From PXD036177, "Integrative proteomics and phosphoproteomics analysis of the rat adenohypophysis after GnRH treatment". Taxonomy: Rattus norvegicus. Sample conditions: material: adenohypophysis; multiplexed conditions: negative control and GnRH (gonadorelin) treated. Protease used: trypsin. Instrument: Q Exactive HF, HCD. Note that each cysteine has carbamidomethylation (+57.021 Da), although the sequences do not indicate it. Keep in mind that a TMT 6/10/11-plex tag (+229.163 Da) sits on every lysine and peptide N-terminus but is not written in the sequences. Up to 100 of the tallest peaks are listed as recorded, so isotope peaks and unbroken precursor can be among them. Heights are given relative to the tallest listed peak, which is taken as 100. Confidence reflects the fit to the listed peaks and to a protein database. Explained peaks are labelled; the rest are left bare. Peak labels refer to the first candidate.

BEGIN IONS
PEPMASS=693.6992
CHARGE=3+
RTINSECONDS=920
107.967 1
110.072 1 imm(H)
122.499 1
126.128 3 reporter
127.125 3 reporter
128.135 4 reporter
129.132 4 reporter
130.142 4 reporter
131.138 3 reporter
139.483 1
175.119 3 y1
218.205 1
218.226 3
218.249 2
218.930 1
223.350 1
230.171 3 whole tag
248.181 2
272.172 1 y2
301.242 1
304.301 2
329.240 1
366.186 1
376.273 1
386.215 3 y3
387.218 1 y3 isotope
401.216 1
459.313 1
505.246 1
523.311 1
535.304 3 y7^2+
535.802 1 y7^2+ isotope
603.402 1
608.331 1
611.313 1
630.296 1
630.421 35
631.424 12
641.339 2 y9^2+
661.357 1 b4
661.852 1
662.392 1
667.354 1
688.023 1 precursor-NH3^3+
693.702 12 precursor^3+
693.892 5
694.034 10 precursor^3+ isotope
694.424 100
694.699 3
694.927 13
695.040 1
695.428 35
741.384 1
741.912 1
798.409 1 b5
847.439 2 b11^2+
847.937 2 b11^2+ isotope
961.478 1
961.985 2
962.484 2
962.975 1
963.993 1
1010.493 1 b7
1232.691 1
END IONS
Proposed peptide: ALSCHPDKNPDNPR
Probability: 90%
Modifications: only the fixed ones; Error: +1.2 ppm; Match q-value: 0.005; From protein: DnaJ homolog subfamily C member 17 (Dnajc17, D3ZSC8); Stretches of unproven order: A1-C4, P6-D7, K8-D11